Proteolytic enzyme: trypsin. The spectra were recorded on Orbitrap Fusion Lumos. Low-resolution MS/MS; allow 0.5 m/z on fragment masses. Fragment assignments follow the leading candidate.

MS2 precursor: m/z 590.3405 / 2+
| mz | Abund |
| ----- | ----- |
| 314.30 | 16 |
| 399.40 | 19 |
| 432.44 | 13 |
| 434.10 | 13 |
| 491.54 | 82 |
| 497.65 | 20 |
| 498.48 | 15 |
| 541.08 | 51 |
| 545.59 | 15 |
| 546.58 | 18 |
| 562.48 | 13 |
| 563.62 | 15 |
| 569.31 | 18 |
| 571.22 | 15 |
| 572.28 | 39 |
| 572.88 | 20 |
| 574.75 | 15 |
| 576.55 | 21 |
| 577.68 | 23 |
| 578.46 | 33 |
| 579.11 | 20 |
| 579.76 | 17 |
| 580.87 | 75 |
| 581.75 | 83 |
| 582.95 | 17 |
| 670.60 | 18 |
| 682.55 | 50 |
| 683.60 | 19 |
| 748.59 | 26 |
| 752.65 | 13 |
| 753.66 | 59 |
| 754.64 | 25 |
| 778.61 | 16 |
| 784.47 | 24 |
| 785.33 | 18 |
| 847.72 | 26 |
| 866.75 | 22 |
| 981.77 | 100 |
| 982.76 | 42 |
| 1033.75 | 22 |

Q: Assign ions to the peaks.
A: 432.44 is y4; 545.59 is y5; 682.55 is y6; 753.66 is y7; 866.75 is y8; 434.10 is y8^2; 981.77 is y9; 491.54 is y9^2; 541.08 is y10^2; 314.30 is b3; 748.59 is b7; 847.72 is b8; 1033.75 is b10; 399.40 is a4; 581.75 is prec-H2O^2; 683.60 is y6 13C; 754.64 is y7 13C; 982.76 is y9 13C

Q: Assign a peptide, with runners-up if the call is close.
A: VVDLAHLVADK, probability 99%